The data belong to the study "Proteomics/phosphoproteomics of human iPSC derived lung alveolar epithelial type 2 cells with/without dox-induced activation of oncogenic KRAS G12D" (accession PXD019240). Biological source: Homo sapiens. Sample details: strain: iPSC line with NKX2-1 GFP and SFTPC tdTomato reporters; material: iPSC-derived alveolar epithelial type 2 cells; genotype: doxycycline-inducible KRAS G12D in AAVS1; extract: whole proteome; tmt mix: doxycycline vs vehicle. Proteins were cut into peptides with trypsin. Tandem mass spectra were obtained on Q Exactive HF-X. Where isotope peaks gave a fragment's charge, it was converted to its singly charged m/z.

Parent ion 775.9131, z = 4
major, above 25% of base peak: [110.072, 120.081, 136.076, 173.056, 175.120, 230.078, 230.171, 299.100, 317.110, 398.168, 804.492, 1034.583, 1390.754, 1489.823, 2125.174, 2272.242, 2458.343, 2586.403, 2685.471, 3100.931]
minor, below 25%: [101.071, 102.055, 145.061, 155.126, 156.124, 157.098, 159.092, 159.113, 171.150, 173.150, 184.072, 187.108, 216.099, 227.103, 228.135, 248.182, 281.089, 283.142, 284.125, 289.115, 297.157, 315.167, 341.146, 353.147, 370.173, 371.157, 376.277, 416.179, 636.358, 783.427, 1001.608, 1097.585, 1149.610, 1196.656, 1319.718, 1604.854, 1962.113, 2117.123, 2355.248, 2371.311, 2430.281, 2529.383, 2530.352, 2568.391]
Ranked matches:
- DGGSVVGASVFYK(+229.16)DVAGLDTEGSK(+229.16)QR	99%
Modifications: a TMT 6/10/11-plex tag on K13 and a TMT 6/10/11-plex tag on K24
Theoretical neutral mass: 3099.6242 Da
Matched intensity: 75%
Source protein: C-Jun-amino-terminal kinase-interacting protein 4 (SPAG9, O60271)
Taxon: Homo sapiens
Order not fixed by the main ion series: D1-G2, G17-L18, T20-E21, G22-Q25
Ions assigned: imm(Q) 101.071; imm(E) 102.055; imm(F) 120.081; imm(Y) 136.076; a2 145.061; internal-VG 157.098; internal-SV-CO 159.113; b2 173.056; y1 175.120; internal-SV 187.108; internal-GAS 216.099; internal-VGA 228.135; b3 230.078; intact tag 230.171; a4 289.115; b4-H2O 299.100; internal-VGAS 315.167; b4 317.110; b5-H2O 398.168; b5 416.179; internal-YK(+229.16)D 636.358; internal-FYK(+229.16)D 783.427; y5 804.492; y7 1034.583; y8 1149.610; y10 1319.718; y11 1390.754; y12 1489.823; y13 1604.854; y14 1962.113; y15 2125.174; y16 2272.242; y17 2371.311; y18 2458.343; y19 2529.383; y20-H2O 2568.391; y20 2586.403; y21 2685.471